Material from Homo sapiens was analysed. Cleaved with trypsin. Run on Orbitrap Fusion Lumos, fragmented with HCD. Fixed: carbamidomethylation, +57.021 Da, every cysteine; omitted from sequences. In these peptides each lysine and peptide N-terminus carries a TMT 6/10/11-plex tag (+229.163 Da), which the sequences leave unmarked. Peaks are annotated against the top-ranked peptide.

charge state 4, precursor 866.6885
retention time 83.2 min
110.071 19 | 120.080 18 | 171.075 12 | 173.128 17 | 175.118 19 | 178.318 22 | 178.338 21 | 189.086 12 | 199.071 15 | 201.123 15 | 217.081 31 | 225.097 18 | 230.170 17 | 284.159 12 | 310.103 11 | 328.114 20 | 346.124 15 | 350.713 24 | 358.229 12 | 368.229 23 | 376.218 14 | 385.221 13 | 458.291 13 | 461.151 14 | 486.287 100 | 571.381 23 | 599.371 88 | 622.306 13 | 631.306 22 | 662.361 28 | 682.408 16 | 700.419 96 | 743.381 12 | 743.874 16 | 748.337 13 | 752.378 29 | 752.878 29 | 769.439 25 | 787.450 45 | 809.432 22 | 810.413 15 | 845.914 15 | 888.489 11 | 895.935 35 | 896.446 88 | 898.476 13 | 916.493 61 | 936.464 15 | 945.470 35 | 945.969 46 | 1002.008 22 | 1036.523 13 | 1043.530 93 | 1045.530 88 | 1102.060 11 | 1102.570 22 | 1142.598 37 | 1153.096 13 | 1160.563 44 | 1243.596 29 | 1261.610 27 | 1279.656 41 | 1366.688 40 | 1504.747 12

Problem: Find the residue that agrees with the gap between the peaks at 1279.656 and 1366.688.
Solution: It works out to 87.032, which fits serine (S) (residue mass 87.032).

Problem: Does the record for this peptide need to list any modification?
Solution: No modification to report.

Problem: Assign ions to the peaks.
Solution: 110.071 [H immonium]; 120.080 [F immonium]; 171.075 [int TS-H2O]; 173.128 [int LS-CO]; 175.118 [y1]; 189.086 [int TS]; 199.071 [int SE-H2O]; 201.123 [int LS]; 217.081 [int SE]; 225.097 [int HS]; 230.170 [tag ion]; 328.114 [int SEE-H2O]; 346.124 [int SEE]; 358.229 [b2]; 368.229 [y3-NH3]; 458.291 [a3]; 461.151 [int SEED]; 486.287 [b3]; 599.371 [b4]; 662.361 [y6]; 682.408 [b5-H2O]; 700.419 [b5]; 752.378 [y13++]; 752.878 [y13++ M+1]; 769.439 [b6-H2O]; 787.450 [b6]; 809.432 [y7]; 895.935 [y16++]; 898.476 [b7-H2O]; 916.493 [b7]; 936.464 [y17-H2O++]; 945.470 [y17++]; 945.969 [y17++ M+1]; 1002.008 [y18++]; 1036.523 [y19-H2O++]; 1043.530 [y9]; 1045.530 [b8]; 1102.060 [y20++]; 1102.570 [y20++ M+1]; 1142.598 [y10]; 1160.563 [b9]; 1243.596 [b10-H2O]; 1261.610 [b10]; 1279.656 [y11]; 1366.688 [y12]

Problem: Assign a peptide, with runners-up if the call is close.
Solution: AGQLTSEEDTLSLVTADHSHVFSFGGYPLR, 99%

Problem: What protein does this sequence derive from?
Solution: Alkaline phosphatase, placental type (ALPP, P05187), residues 363 to 392 (shared; other genes: 1).

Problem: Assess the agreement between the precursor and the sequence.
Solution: The calculated m/z is 866.6887, so the error is -0.3 ppm.